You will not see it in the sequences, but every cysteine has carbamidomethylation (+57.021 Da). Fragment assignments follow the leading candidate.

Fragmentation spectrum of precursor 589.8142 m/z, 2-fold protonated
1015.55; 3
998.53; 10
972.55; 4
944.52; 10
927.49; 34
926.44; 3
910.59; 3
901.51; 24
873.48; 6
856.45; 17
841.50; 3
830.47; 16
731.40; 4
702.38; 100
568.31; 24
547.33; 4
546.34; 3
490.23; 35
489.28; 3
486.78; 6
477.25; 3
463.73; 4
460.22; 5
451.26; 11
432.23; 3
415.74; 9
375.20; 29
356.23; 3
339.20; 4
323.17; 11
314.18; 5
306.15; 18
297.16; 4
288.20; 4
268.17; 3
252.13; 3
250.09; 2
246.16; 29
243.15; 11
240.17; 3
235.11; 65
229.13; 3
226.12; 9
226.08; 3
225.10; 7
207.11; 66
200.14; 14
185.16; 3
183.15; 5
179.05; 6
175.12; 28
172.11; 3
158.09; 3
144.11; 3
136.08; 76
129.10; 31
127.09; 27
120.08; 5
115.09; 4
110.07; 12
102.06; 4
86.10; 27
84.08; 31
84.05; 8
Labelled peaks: [(175.12, "y1 +R"), (246.16, "y2 +A"), (375.20, "y3 +E"), (490.23, "y4 +D"), (702.38, "y6 +LV"), (873.48, "y7 +K[Carbamyl]"), (944.52, "y8 +A"), (1015.55, "y9 +A"), (235.11, "b2 +YA"), (306.15, "b3 +A"), (477.25, "b4 +K[Carbamyl]"), (158.09, "y1-NH3"), (229.13, "y2-NH3"), (856.45, "y7-NH3"), (927.49, "y8-NH3"), (998.53, "y9-NH3"), (460.22, "b4-NH3"), (207.11, "a2"), (243.15, "AK[Carbamyl] internal"), (314.18, "AAK[Carbamyl] internal"), (356.23, "AK[Carbamyl]L internal"), (84.05, "imm(E-H2O)"), (86.10, "imm(L/I)"), (102.06, "imm(E)"), (136.08, "imm(Y)")]
Top hit: YAAK[Carbamyl]LVDEAR - very likely, 85% or none of these - long shot, 15%
Mods: carbamylation on K4
Molecular formula: C51H83N15O17
Theoretical neutral mass: 1177.6091 Da
Error: +4.0 ppm
Intensity explained: 65%
Backbone bonds with an ion: 8 of 9
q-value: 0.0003
Protein match: F420-dependent methylenetetrahydromethanopterin dehydrogenase (mtd, Q6M099)
Order not shown by the fragments: L5-V6

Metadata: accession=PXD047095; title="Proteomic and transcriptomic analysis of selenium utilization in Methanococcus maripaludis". The sample material stems from Methanococcus maripaludis. Sample details: strain: JJ (DSM 2067); genome: CP026606; material: cells; medium: McSe medium. Digest: trypsin. How were the spectra acquired? On Q Exactive, using HCD.